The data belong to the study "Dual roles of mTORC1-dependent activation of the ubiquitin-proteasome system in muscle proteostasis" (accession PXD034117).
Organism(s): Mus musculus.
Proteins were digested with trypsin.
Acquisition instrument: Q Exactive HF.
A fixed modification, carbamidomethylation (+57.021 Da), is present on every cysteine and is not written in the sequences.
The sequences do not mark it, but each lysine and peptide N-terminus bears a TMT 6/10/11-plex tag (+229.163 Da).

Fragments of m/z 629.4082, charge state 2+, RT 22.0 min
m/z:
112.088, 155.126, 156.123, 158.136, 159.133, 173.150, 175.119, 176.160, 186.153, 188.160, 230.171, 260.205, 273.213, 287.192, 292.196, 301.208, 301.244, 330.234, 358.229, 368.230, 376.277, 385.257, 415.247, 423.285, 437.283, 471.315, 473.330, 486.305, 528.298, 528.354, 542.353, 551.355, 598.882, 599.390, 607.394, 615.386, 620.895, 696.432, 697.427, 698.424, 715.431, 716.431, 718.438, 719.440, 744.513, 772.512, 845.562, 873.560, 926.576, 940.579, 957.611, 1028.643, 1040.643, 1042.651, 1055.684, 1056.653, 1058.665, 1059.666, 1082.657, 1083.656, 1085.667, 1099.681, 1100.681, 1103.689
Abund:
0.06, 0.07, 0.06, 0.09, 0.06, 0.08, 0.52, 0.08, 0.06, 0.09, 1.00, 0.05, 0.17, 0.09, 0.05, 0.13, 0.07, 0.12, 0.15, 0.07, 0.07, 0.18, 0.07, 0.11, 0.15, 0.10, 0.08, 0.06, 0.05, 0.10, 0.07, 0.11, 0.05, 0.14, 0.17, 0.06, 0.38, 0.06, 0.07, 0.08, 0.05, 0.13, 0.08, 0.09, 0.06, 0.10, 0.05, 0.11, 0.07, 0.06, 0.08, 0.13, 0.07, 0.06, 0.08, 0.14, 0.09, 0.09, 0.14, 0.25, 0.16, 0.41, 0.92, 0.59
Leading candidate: ANKTPIR
Confidence: low
Lower-ranked matches: ANKTPLR - low
Observed mass: 1256.802 Da
Assignments for the leading candidate: 230.171 tag ion, 175.119 y1, 620.895 parent-NH3++, 385.257 y3, 273.213 a1, 437.283 b4++, 301.208 b1, 873.560 b4, 772.512 b3, 957.611 y6, 542.353 b6++, 368.230 y3-NH3, 415.247 b2, 940.579 y6-NH3, 112.088 imm. R-NH3, 486.305 y4, 744.513 a3, 845.562 a4